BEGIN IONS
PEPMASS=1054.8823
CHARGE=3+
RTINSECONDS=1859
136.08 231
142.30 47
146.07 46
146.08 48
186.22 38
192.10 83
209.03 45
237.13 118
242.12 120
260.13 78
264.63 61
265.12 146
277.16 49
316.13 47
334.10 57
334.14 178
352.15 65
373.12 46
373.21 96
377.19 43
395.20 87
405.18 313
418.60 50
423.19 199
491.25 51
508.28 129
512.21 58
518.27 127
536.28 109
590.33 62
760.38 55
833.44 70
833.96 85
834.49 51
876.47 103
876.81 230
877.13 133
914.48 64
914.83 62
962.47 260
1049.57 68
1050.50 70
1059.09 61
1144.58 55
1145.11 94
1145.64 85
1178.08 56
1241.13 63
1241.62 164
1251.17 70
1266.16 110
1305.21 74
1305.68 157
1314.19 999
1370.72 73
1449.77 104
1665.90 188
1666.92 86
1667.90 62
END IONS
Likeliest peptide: YTSALPNQGDLSLHPIGTGPFMFKEWKK (confidence 90%)
Molecular formula: C147H220N36O40S
Intensity explained: 58%
Cleavages seen: 6 of 27
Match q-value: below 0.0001
Taxon: Acididesulfobacillus acetoxydans
Precursor neutral mass: 3161.625 Da
Stretches of unproven order: Y1-T2, P6-H14, P15-K24, E25-K28
What each peak is:
1314.19 y23(2+)
405.18 b4-H2O
136.08 Y immonium
423.19 b4
1665.90 y14
334.14 b3-H2O
1305.68 y23-NH3(2+)
265.12 b2
508.28 a5
518.27 b5-H2O
242.12 internal-TSA-H2O
237.13 a2
536.28 b5
1449.77 y26(2+)
373.21 internal-TSAL
395.20 a4
260.13 internal-TSA
1370.72 y24(2+)
833.44 y14(2+)
1049.57 y18-H2O(2+)
352.15 b3
590.33 y4
512.21 internal-PNQGD
316.13 internal-EW

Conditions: The sample material stems from Acididesulfobacillus acetoxydans. The sample: strain: DSM 29876; material: cells; medium: anoxic basal medium with glycerol and yeast extract; time: mid-exponential phase; treatment: nitrate as electron acceptor (20 mM nitrate). The protein sample was treated with trypsin for digestion. The instrument in this experiment was Orbitrap Exploris 480; ions were fragmented by HCD.